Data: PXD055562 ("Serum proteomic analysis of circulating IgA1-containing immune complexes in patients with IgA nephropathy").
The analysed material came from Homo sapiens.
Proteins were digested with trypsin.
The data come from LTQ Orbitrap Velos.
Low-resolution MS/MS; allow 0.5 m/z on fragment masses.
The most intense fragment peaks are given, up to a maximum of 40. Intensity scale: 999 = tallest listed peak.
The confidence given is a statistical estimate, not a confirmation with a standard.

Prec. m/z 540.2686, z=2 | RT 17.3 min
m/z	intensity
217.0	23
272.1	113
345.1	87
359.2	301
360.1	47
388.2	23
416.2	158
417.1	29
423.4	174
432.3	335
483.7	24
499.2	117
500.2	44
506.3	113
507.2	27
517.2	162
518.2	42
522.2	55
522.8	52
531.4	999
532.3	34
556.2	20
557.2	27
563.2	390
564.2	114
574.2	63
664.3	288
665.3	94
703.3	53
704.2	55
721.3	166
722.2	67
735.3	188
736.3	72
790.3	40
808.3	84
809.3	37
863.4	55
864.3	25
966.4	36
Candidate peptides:
* ICQATGFSPR	99%
Calculated mass: 1078.5230 Da | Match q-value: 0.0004 | Cleavage: one end was not made by the enzyme | Stretches of unproven order: P9-R10
Labelled peaks: 217.0 b2 | 272.1 y2 | 345.1 b3 | 359.2 y3 | 360.1 y3 isotope | 388.2 a4 | 416.2 b4 | 417.1 b4 isotope | 423.4 y8-H2O^2+ | 432.3 y8^2+ | 483.7 y9^2+ | 499.2 b5-H2O | 506.3 y4 | 507.2 y4 isotope | 517.2 b5 | 518.2 b5 isotope | 531.4 prec-H2O^2+ | 556.2 b6-H2O | 557.2 b6-NH3 | 563.2 y5 | 564.2 y5 isotope | 574.2 b6 | 664.3 y6 | 665.3 y6 isotope | 703.3 b7-H2O | 704.2 b7-NH3 | 721.3 b7 | 722.2 b7 isotope | 735.3 y7 | 736.3 y7 isotope | 790.3 b8-H2O | 808.3 b8 | 809.3 b8 isotope | 863.4 y8 | 864.3 y8 isotope | 966.4 y9